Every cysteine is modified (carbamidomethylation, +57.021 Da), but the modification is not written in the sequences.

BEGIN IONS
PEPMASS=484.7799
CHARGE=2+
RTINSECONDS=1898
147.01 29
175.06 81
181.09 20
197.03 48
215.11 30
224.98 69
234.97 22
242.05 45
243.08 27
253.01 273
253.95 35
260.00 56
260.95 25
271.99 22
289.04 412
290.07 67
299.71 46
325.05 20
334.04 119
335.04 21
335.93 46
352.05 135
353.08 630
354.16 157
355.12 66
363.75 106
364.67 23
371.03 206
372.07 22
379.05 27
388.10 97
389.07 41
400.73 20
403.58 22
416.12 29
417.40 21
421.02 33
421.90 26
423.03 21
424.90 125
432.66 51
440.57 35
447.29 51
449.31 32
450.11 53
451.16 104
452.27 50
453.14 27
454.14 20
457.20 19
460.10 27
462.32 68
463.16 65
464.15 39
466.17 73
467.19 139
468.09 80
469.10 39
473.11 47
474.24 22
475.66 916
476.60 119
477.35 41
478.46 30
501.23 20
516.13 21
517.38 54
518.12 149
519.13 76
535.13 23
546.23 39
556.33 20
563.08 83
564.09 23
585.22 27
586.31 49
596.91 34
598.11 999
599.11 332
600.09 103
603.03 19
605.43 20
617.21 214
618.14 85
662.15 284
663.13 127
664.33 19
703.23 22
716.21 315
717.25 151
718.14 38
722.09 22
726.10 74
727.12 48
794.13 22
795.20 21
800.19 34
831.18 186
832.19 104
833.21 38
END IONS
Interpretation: ELQPLVNR
Match confidence: secure
Modified residues: none
Molecular formula: C42H73N13O13
Cleavages seen: 5 of 7
Residues whose order the peaks leave open: E1-L2, P4-L5
Fragment annotation: 175.06 = y1, 215.11 = a2, 224.98 = b2-H2O, 289.04 = y2, 353.08 = b3-H2O, 363.75 = y6 2+, 371.03 = b3, 372.07 = b3 13C, 388.10 = y3, 450.11 = b4-H2O, 451.16 = b4-NH3, 475.66 = prec-H2O 2+, 563.08 = b5-H2O, 598.11 = y5, 599.11 = y5 13C, 662.15 = b6-H2O, 663.13 = b6-H2O 13C

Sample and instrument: The peptides come from proteins digested with trypsin. Fragmentation used: CID. Fragment m/z values are accurate only to about 0.5.